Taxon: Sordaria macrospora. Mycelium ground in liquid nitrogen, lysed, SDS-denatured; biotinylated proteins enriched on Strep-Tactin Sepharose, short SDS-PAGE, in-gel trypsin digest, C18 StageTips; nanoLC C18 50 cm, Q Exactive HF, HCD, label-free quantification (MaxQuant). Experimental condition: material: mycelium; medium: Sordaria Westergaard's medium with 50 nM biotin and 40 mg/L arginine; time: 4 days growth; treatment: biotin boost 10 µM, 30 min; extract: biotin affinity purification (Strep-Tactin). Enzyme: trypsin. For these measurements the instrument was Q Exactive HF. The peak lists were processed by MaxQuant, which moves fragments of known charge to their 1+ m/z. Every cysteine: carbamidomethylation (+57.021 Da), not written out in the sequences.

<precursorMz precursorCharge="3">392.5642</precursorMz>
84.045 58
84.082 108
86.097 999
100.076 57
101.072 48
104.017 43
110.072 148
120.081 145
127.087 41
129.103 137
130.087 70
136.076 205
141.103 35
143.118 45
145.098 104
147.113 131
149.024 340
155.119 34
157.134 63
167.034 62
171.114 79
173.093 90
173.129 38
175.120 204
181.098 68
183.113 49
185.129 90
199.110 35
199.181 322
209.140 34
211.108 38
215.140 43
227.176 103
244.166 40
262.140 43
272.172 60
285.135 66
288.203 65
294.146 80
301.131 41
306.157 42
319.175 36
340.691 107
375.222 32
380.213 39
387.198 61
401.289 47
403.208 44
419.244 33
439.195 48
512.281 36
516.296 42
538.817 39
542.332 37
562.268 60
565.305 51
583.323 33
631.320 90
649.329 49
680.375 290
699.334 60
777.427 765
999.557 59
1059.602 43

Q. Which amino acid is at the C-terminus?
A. Lysine, K.

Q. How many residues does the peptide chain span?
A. Residue count: 11.

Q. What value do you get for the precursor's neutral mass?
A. Neutral mass: 1174.671 Da; formula: (m/z − 1.00728) × 3.

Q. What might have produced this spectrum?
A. ILATPPAHIDK (99%)

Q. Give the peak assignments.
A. 147.113 y1, 262.140 y2, 375.222 y3, 512.281 y4, 583.323 y5, 680.375 y6, 340.691 y6(2+), 777.427 y7, 227.176 b2, 129.103 y1-18, 130.087 y1-17, 565.305 y5-18, 380.213 y7-18(2+), 199.181 a2, 145.098 int AT-28, 157.134 int LA-28, 171.114 int TP-28, 173.093 int AT, 181.098 int TP-18, 185.129 int LA, 199.110 int TP, 306.157 int PAH, 403.208 int PPAH, 419.244 int PAHI, 516.296 int PPAHI, 631.320 int PPAHID, 84.082 imm(K-17), 86.097 imm(L/I), 110.072 imm(H)

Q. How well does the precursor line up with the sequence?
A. Expected m/z 392.5643; deviation -0.2 ppm.

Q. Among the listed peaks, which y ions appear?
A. y1, y2, y3, y4, y5, y6 and y7.

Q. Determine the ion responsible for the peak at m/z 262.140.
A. The ion y2 gives the peak at m/z 262.140; it corresponds to the last 2 residues (DK), charge 1+.

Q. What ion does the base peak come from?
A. The signal at m/z 86.097 is annotated imm(L/I): the immonium ion of leucine or isoleucine.